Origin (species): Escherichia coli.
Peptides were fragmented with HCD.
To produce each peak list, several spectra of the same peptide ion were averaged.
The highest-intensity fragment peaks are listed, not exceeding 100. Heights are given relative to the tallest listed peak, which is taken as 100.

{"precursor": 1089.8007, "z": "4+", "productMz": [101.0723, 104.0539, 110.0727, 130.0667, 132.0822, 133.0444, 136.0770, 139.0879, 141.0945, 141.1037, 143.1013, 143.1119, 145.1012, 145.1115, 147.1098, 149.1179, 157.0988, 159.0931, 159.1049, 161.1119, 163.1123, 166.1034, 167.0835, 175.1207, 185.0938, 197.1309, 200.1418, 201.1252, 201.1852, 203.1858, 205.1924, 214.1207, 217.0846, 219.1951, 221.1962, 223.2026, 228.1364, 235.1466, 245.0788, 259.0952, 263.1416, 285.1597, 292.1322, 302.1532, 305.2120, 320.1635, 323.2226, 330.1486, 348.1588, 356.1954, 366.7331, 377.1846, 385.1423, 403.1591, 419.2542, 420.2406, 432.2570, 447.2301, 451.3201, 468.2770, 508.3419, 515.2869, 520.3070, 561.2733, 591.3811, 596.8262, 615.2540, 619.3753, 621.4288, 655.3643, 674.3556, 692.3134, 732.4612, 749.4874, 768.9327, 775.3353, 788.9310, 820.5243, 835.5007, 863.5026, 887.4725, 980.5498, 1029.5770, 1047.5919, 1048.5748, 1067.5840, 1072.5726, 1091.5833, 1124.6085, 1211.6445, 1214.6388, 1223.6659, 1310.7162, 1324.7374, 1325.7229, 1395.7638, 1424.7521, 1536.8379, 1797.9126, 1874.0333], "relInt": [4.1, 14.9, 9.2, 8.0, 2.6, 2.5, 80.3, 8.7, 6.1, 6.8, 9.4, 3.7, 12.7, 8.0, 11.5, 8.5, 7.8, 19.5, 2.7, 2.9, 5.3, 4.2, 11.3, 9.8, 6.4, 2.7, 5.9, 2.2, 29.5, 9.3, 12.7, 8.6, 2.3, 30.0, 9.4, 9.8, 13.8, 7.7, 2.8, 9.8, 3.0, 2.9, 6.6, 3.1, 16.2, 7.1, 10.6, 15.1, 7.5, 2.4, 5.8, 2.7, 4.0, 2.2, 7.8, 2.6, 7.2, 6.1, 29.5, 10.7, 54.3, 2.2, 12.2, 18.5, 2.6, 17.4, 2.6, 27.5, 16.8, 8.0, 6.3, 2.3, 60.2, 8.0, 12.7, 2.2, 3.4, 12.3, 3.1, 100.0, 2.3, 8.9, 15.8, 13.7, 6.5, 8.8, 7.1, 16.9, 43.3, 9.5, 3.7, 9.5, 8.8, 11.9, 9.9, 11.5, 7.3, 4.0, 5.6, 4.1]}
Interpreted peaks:
- 451.3201: y1 +K[iTRAQ8plex]
- 508.3419: y2 +G
- 621.4288: y3 +I
- 749.4874: y4 +Q
- 820.5243: y5 +A
- 980.5498: y6 +C[Carbamidomethyl]
- 1067.5840: y7 +S
- 1124.6085: y8 +G
- 1223.6659: y9 +V
- 1324.7374: y10 +T
- 1395.7638: y11 +A
- 1797.9126: y14 +DTW
- 419.2542: b1 +[iTRAQ8plex]-N
- 520.3070: b2 +T
- 619.3753: b3 +V
- 732.4612: b4 +L
- 863.5026: b5 +M
- 1047.5919: b7 +PS
- 1536.8379: b11
- 366.7331: y4-NH3++
- 1029.5770: b7-H2O
- 591.3811: a3
- 835.5007: a5
- 157.0988: int VG
- 167.0835: int PS-H2O
- 185.0938: int PS
- 200.1418: int NI-CO
- 201.1252: int TV
- 214.1207: int VN
- 217.0846: int DT
- 228.1364: int NI
- 235.1466: int YV-CO
- 245.0788: int DE
- 263.1416: int YV
- 285.1597: int NIG
- 292.1322: int GAY
- 330.1486: int PSY-H2O
- 348.1588: int PSY
- 356.1954: int NIGA
- 377.1846: int YVN
- 403.1591: int DTW
- 447.2301: int PSYV
- 561.2733: int PSYVN
- 674.3556: int PSYVNI
- 101.0723: immonium Q
- 104.0539: immonium M
- 133.0444: immonium C(cam)
- 136.0770: immonium Y
- 159.0931: immonium W
- 305.2120: cleaved tag
- 1325.7229: y10 isotope
Ranked matches:
* [iTRAQ8plex]-NTVLMPSYVNIGAYVDEGTMVDTWATVGSC[Carbamidomethyl]AQIGK[iTRAQ8plex] (99%)
Mods: an iTRAQ 8-plex tag on the N-terminus, carbamidomethylation on C30 and an iTRAQ 8-plex tag on K35
Chemical formula: C177[13C]14H303N47[15N]2O60S3
Monoisotopic mass: 4355.1737 Da
Backbone bonds with an ion: 19 of 34
Protein: 2,3,4,5-tetrahydropyridine-2,6-dicarboxylate N-succinyltransferase (dapD, P0A9D8)
Protein's organism: Escherichia coli
Order not shown by the fragments: P6-S7, Y8-I11, G12-V21, D22-W24